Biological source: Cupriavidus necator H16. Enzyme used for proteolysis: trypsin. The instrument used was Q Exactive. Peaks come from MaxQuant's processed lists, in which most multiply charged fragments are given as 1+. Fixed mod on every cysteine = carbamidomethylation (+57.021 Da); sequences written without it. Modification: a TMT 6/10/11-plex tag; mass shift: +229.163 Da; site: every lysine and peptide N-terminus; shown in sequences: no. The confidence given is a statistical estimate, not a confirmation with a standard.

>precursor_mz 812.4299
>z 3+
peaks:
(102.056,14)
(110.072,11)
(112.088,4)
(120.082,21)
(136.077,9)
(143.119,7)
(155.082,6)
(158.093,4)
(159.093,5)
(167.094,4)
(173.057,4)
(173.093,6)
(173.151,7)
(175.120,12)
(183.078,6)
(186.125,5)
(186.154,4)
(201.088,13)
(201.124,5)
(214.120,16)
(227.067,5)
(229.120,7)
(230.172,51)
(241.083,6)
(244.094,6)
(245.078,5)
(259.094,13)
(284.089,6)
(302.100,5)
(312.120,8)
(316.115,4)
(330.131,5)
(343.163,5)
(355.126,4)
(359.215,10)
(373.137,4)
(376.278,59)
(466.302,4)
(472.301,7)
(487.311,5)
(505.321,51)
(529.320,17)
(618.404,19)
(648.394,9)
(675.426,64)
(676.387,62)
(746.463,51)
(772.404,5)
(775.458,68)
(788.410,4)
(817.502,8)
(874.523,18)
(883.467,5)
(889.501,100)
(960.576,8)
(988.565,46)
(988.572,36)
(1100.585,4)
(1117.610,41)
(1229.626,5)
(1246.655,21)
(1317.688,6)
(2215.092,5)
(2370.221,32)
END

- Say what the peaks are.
  102.056: imm. E; 120.082: imm. F; 173.057: internal DG; 173.093: internal EA-CO; 183.078: internal EA-H2O; 186.125: internal VN-CO; 201.088: internal EA; 201.124: internal VE-CO; 214.120: internal VN; 227.067: internal ED-H2O; 229.120: internal VE; 230.172: cleaved tag; 241.083: internal EE-H2O; 244.094: internal DGA; 245.078: internal ED; 259.094: internal EE; 284.089: internal EDG-H2O; 302.100: internal EDG; 312.120: internal EEA-H2O; 316.115: internal AED; 330.131: internal EEA; 343.163: internal NVE; 359.215: b1; 373.137: internal AEDG; 376.278: y1; 472.301: b2; 487.311: y2-H2O; 505.321: y2; 529.320: b3; 618.404: y3; 648.394: a4; 675.426: y4; 676.387: b4; 746.463: y5; 775.458: b5; 817.502: y6; 874.523: y7; 889.501: b6; 960.576: a7; 988.565: b7; 1100.585: b8-NH3; 1117.610: b8; 1229.626: b9-NH3; 1246.655: b9; 1317.688: b10

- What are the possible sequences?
  ELGFVNVEEAEDGAAGLEK
Confidence: firm